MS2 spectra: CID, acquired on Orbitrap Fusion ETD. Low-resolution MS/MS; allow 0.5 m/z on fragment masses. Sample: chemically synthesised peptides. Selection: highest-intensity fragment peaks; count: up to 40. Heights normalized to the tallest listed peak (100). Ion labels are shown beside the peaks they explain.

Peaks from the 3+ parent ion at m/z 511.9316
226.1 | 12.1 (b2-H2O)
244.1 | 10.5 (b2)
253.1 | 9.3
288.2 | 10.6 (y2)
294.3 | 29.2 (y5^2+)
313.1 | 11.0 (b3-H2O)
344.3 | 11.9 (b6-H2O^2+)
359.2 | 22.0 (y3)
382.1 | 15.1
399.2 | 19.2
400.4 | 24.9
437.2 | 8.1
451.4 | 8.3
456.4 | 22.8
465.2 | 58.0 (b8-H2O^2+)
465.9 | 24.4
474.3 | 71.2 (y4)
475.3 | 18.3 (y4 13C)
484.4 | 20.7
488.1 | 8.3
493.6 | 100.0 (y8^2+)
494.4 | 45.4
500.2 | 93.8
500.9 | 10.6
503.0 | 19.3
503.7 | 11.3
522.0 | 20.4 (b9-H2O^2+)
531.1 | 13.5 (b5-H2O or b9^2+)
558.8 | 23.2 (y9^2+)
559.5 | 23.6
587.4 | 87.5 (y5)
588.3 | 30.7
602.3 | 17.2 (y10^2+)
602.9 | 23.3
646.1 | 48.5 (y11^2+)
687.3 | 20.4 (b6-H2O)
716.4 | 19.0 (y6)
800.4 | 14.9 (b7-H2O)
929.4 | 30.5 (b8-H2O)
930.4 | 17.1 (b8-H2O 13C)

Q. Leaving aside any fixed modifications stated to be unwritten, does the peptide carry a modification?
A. No, nothing to report.

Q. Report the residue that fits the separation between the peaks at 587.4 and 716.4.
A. The residue matching the gap of 129.0 is glutamate (E), residue mass 129.0.

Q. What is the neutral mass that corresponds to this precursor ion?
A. 1532.773 Da, which is the difference m/z − 1.00728 multiplied by 3.

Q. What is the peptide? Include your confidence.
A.
- ENSSMRLELDALR: 0.99

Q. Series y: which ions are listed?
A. y2, y3, y4, y5, y6, y8, y9, y10 and y11.

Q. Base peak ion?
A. The peak at m/z 493.6 is assigned to y8^2+, which represents the last 8 residues (RLELDALR), charge 2+.

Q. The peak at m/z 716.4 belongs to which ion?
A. m/z 716.4, ion y6, the last 6 residues (ELDALR), charge 1+.